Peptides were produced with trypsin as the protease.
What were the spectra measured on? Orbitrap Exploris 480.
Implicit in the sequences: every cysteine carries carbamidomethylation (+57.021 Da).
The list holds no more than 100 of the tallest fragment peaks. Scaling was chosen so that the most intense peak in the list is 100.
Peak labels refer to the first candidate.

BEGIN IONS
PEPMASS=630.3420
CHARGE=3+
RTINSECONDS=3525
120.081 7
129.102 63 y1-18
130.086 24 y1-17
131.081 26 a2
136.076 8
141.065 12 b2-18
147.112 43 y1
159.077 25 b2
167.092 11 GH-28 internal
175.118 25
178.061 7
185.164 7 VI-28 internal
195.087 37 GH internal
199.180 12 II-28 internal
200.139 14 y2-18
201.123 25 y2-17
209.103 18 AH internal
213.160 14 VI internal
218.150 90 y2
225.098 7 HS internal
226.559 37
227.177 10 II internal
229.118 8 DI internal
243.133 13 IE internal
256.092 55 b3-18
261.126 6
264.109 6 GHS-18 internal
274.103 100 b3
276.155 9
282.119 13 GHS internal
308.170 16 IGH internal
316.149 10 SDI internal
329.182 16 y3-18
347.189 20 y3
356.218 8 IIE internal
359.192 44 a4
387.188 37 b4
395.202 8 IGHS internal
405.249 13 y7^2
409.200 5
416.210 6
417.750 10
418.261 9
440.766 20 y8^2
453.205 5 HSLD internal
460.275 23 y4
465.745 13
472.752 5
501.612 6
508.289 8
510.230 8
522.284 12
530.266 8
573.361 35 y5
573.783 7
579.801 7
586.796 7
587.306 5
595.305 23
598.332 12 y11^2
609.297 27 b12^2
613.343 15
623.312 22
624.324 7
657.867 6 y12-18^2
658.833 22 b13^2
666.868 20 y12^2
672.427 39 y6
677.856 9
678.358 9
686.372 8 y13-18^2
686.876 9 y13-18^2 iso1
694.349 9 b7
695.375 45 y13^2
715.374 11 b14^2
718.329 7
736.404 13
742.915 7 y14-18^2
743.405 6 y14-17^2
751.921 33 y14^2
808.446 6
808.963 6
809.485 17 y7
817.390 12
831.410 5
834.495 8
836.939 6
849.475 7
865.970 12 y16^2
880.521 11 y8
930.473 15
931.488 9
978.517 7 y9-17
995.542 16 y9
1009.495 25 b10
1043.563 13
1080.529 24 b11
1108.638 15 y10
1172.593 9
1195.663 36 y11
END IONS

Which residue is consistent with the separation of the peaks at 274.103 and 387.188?
Measured gap 113.085 versus residue mass 113.084: a match to leucine or isoleucine (L/I).

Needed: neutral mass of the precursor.
With 1.00728 as the proton mass, (m/z − 1.00728) × 3 = 1888.004 Da.

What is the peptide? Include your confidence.
ASDIIGHSLDAHVIIEAK
Posterior probability: 0.99